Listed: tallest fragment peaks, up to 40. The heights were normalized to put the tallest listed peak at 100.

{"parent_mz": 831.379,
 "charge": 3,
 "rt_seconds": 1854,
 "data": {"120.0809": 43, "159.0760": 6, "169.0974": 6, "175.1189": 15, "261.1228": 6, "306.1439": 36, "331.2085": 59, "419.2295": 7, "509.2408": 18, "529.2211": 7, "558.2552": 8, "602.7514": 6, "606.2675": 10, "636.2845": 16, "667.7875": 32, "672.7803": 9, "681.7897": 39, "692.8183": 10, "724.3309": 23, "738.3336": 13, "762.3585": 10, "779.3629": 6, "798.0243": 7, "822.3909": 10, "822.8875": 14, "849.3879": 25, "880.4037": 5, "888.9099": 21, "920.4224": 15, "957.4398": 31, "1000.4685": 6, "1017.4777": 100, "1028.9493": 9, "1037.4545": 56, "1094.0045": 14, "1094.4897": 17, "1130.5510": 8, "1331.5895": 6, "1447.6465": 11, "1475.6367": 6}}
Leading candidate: TGFLC(+57.02)HDQRSC(+57.02)IPASGVC(+57.02)DGVR, very strong
PTMs: carbamidomethylation on C5, carbamidomethylation on C11 and carbamidomethylation on C18 | Order not shown by the fragments: T1-G2, D7-R9, S10-C11, G16-V17, C18-D19, G20-V21
Peaks accounted for: y(10) = 1017.4777; y(3) = 331.2085; y(18)++ = 1037.4545; immonium F = 120.0809; b(11)++ = 681.7897; b(3) = 306.1439; y(17)++ = 957.4398; y(8) = 849.3879; y(16)++ = 888.9099; y(10)++ = 509.2408; y(1) = 175.1189; y(9) = 920.4224; y(19)++ = 1094.0045; y(15)-NH3++ = 822.8875; b(12)++ = 738.3336; y(5) = 606.2675; y(7) = 762.3585; b(11)-H2O++ = 672.7803; y(18)-NH3++ = 1028.9493; y(11) = 1130.5510; b(9)++ = 558.2552; b(4) = 419.2295; b(2) = 159.0760; int. PA = 169.0974; b(12) = 1475.6367; y(10)-NH3 = 1000.4685; y(16)-NH3++ = 880.4037

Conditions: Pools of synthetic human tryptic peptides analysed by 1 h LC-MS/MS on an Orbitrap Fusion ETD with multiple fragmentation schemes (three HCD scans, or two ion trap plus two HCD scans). Sample details: run type: standard. For these spectra the fragmentation method was HCD. No biological sample was used; the peptides were synthesised.